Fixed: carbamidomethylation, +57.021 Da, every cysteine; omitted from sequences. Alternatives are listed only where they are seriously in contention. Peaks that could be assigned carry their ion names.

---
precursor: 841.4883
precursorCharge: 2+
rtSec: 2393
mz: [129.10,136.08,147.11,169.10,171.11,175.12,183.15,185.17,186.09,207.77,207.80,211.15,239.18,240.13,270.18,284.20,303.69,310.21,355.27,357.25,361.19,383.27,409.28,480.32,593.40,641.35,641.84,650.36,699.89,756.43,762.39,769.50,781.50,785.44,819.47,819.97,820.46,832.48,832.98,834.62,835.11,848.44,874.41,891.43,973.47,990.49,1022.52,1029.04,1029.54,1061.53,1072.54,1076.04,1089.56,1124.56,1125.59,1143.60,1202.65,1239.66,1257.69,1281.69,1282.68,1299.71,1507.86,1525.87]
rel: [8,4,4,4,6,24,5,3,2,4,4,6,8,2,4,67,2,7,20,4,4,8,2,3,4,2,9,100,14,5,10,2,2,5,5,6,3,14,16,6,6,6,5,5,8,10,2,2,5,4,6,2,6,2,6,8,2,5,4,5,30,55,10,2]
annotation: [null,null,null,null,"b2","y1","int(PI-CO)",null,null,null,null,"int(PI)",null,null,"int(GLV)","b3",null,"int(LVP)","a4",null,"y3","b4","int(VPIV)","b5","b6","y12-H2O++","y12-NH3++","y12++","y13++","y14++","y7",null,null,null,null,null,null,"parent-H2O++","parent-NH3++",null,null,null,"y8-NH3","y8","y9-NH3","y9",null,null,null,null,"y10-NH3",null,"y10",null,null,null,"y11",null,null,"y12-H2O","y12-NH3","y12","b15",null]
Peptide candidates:
- LGLVPIVVETSGRGER	99%
Modified residues: none; Chemical formula: C73H128N22O23; Monoisotopic mass: 1680.9523 Da; Mass error: +5.8 ppm; Intensity explained: 78%; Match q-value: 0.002; Precursor neutral mass: 1680.962 Da; Cleavage: one end was not made by the enzyme; Order not fixed by the main ion series: L1-G2, T10-R13, G14-E15

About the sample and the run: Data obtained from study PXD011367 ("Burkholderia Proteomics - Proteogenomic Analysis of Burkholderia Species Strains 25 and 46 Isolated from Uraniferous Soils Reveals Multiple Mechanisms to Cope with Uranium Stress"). Biological source: Burkholderia sp. H5.7(2011). Cell pellets lysed in SDS buffer with freeze-thaw and bead beating; SDS-PAGE lanes cut into four sections, in-gel trypsin digestion; nanoLC C18 60 min gradient, Q Exactive HF data-dependent MS/MS; three technical replicates. Recorded for this sample: strain: SRS-46; genome: SAMN08567954; material: cells; treatment: uranyl nitrate; dose: 1000 µM uranium; time: 1 day; medium: 4 M medium with 0.04% yeast extract. Cleavage enzyme: trypsin.